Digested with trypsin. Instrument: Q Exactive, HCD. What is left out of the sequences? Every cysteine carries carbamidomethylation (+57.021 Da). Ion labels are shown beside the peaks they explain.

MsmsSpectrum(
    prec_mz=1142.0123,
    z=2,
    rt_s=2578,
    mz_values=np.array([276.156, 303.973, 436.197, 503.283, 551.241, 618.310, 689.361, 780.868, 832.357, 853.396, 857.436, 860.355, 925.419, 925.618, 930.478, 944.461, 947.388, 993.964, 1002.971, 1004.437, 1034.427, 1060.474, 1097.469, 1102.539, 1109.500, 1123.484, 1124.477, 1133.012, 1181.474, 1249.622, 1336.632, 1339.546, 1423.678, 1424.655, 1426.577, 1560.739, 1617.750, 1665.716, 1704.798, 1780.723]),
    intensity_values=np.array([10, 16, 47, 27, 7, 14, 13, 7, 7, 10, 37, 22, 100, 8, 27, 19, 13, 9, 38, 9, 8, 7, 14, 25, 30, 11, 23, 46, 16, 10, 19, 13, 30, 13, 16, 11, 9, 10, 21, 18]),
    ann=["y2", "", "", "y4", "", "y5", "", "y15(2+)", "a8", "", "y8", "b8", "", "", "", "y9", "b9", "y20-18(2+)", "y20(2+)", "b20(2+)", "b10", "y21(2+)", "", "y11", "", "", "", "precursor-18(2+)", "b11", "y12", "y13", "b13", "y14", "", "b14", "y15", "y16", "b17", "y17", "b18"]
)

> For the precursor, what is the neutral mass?
The neutral mass is 2282.010 Da, from (m/z − 1.00728) × 2.

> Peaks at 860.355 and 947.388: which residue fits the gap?
A difference of 87.033 is observed; it matches serine (S), residue mass 87.032.

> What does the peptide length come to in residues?
It contains 22 residues.

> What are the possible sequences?
1) YDSNVSGHSSFGTSPAADNLEK, probability 99%